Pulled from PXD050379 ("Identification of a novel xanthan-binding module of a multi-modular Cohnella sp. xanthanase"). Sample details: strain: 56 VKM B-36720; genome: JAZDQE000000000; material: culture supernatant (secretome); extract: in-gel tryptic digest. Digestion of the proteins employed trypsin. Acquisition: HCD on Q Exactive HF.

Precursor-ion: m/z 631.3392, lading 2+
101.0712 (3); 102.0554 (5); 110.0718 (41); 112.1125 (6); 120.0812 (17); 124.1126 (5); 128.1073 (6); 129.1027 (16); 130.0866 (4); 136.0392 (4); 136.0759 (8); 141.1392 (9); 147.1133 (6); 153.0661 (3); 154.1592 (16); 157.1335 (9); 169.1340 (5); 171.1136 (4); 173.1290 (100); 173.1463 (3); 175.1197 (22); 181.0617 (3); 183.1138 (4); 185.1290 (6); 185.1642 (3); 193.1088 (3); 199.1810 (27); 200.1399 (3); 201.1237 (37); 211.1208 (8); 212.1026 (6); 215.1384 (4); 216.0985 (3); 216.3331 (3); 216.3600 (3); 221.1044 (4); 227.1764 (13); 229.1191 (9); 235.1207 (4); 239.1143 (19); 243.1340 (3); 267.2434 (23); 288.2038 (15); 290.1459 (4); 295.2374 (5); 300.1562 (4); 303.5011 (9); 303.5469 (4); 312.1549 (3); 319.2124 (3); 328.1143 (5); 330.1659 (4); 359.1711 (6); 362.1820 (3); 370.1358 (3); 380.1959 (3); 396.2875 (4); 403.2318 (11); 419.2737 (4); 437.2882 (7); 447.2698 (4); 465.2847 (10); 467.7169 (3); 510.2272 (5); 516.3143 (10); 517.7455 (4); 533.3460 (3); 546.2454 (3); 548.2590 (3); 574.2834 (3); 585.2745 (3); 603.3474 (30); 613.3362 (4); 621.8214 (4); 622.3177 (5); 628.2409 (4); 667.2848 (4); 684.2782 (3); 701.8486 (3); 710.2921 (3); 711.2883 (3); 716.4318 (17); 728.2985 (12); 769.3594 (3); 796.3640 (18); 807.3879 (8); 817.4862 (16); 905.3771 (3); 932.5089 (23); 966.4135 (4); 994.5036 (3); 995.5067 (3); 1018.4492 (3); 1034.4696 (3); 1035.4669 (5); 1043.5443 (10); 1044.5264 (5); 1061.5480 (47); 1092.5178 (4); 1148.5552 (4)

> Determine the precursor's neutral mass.
Applying (m/z − 1.00728) × 2 yields 1260.664 Da.

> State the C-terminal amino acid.
R (arginine).

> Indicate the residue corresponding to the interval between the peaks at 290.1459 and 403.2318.
They sit 113.0859 apart, and that matches leucine or isoleucine (L/I) (residue mass 113.0841).

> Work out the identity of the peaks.
175.12 (y1 +R); 290.15 (y2 +D); 403.23 (y3 +I); 516.31 (y4 +I); 603.35 (y5 +S); 716.43 (y6 +L); 817.49 (y7 +T); 932.51 (y8 +D); 1061.55 (y9 +E); 201.12 (b2 +SI); 330.17 (b3 +E); 546.25 (b5 +DT); 1043.54 (y9-H2O); 1044.53 (y9-NH3); 183.11 (b2-H2O); 312.15 (b3-H2O); 173.13 (a2); 199.18 (int. II-CO); 215.14 (int. TL); 227.18 (int. II); 229.12 (int. ID); 243.13 (int. IE); 102.06 (imm E)

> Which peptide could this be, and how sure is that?
SIEDTLSIIDR (secure, 99%)

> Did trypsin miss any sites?
No missed sites.

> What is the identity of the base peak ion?
The peak at m/z 173.1290 is the ion a2, which here means the first 2 residues (SI), charge 1+, minus CO.